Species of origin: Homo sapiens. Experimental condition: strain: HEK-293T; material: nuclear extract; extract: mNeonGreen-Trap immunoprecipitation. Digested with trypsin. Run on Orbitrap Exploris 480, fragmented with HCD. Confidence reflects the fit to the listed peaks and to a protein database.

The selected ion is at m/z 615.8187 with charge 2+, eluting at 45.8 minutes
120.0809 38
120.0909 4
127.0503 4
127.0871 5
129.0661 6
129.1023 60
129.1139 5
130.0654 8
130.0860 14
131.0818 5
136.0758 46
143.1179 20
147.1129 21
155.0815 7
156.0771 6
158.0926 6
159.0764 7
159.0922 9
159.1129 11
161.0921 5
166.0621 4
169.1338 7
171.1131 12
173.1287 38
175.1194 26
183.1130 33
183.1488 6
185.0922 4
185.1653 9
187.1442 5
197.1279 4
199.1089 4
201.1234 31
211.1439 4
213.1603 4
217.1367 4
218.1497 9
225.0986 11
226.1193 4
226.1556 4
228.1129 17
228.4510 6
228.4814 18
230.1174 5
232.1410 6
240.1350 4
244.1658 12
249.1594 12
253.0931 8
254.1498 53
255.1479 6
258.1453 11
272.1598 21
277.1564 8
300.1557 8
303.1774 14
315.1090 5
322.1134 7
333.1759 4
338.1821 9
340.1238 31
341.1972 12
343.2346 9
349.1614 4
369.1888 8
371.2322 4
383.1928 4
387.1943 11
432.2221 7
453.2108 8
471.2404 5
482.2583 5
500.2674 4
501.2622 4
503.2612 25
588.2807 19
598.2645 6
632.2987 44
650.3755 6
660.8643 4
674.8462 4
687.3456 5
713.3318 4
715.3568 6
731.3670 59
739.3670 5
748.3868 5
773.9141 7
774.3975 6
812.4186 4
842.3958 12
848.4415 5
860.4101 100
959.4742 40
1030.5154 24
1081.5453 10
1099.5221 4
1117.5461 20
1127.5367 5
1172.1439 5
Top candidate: LSAVEVEAEAGR - 0.99
Mass error: -1.9 ppm
Matched intensity: 52%
Bonds covered: 11 of 11
From protein: Tubulin epsilon and delta complex protein 2 (TEDC2, Q7L2K0)
Taxon: Homo sapiens
Observed mass: 1229.623 Da
Residues whose order the peaks leave open: none
Identified fragments: 860.4101: y(8); 731.3670: y(7); 254.1498: b(3)-H2O; 632.2987: y(6); 959.4742: y(9); 173.1287: a(2); 183.1130: b(2)-H2O; 201.1234: b(2); 175.1194: y(1); 503.2612: y(5); 1030.5154: y(10); 272.1598: b(3); 143.1179: internal AV-CO; 1117.5461: y(11); 303.1774: y(3); 842.3958: y(8)-H2O; 244.1658: a(3); 171.1131: internal AV; 258.1453: internal SAV; 343.2346: a(4); 300.1557: internal AVE; 159.0764: internal SA; 432.2221: y(4); 158.0926: y(1)-NH3; 129.0661: internal AG; 232.1410: y(2); 471.2404: y(9)-H2O(2+); 482.2583: b(5)-H2O; 129.1139: imm R; 131.0818: internal SA-CO; 371.2322: b(4); 240.1350: internal SAV-H2O; 500.2674: b(5)